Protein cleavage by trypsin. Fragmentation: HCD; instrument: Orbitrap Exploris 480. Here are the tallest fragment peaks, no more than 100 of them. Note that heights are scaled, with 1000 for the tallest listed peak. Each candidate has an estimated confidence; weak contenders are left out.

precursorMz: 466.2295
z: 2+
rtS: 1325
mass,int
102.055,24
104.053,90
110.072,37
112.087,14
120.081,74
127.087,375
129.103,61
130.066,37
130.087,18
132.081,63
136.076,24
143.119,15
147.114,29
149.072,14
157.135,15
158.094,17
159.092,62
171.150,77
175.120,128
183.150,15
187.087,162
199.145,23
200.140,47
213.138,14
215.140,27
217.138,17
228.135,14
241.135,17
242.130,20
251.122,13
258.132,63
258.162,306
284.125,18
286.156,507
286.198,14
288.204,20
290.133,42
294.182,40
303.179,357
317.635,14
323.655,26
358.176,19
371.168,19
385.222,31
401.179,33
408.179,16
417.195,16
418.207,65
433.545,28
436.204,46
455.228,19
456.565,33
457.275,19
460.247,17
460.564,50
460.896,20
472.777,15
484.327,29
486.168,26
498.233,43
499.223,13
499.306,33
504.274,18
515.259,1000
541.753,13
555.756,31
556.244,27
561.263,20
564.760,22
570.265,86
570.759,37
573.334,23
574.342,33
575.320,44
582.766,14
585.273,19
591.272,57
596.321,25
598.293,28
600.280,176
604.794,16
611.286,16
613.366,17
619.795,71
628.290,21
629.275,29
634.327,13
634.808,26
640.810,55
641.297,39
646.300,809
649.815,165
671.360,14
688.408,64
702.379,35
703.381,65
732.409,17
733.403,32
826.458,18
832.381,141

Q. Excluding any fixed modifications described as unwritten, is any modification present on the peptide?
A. No, none to report.

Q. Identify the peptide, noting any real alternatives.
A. VWMPDAGR (0.99)

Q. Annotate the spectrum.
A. imm M 104.053 | imm R-17 112.087 | y1-17 158.094 | imm W 159.092 | y1 175.120 | y5^2 258.132 | a2 258.162 | int(PDA) 284.125 | b2 286.156 | y3 303.179 | y6^2 323.655 | y4-17 401.179 | y7-17^2 408.179 | b3 417.195 | y4 418.207 | y5-17 498.233 | y5 515.259 | y6-18 628.290 | b5 629.275 | y6 646.300 | y7 832.381

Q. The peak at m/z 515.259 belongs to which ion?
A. Peak at m/z 515.259, assigned y5: the last 5 residues (PDAGR), charge 1+.

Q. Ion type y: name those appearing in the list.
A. y1, y3, y4, y5, y6 and y7.

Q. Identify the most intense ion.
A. Ion: y5. m/z: 515.259. Corresponds to the last 5 residues (PDAGR), charge 1+.

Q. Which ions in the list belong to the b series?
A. b2, b3 and b5.